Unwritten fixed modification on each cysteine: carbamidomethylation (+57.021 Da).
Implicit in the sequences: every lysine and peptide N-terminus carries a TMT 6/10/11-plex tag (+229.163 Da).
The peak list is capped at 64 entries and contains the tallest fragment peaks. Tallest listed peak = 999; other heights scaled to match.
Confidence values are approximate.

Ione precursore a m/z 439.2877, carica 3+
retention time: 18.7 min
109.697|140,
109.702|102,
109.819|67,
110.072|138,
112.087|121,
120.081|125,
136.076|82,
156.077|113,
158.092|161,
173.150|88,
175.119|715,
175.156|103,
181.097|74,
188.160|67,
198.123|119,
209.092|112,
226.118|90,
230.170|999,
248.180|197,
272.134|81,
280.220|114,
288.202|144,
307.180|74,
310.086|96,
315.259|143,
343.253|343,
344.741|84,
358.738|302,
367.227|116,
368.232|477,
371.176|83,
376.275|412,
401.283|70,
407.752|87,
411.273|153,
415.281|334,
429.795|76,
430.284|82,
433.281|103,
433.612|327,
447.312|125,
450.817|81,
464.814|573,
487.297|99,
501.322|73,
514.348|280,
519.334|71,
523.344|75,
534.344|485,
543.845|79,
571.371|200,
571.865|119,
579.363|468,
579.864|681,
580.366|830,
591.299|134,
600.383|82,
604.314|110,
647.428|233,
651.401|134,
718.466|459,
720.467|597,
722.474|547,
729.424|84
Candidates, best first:
  KEIVVNR: high
PTMs: only the fixed ones | Precursor mass error: +1.8 ppm | Bonds covered: 6 of 6 | Protein: Zinc finger/thioredoxin putative domain-containing protein (DQK91_14990, A0A6P1ZGJ0) | Residues: 34-40 | Species: Oceanidesulfovibrio marinus | Order not fixed by the main ion series: none
Explained peaks:
y1	175.119
y4	487.297
y5	600.383
y6	729.424
b2++	358.738
b3++	415.281
b4++	464.814
b5++	514.348
b6++	571.371
y1-NH3	158.092
y2-NH3	272.134
precursor-H2O+++	433.281
precursor-NH3+++	433.612
immonium R-NH3	112.087
whole tag	230.170

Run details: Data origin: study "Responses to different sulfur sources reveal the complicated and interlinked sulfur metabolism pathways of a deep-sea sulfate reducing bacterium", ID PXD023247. organism=Oceanidesulfovibrio marinus. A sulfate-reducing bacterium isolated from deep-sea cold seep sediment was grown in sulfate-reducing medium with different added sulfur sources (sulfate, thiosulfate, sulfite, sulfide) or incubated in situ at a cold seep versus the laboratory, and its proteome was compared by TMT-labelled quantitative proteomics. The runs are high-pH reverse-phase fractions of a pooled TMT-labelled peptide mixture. Sample details: run type: fraction series; strain: CS1; material: cells. The enzyme used for digestion was trypsin. These are HCD spectra acquired on Q Exactive Plus.